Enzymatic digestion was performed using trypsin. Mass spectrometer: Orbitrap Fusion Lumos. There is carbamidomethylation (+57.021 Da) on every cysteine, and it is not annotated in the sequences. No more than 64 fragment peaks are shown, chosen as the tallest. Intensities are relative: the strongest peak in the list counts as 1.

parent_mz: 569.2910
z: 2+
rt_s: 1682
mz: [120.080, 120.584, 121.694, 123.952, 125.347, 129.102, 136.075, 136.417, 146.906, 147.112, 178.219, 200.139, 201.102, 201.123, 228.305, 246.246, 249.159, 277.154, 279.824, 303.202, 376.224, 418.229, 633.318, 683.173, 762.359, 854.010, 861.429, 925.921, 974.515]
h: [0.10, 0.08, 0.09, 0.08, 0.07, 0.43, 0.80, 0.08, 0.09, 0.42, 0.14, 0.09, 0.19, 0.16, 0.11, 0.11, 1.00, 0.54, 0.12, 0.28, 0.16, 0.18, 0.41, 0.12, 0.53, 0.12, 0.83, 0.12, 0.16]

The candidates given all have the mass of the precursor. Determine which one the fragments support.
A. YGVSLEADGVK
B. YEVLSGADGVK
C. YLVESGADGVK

C; YLVESGADGVK. b and y ions with a match: 4 for A, 5 for B and 9 for C.

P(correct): 99%
Peaks accounted for:
129.10	y1-18
136.08	imm(Y)
147.11	y1
249.16	a2
277.15	b2
303.20	y3
376.22	b3
418.23	y4
633.32	y7
762.36	y8
861.43	y9
974.52	y10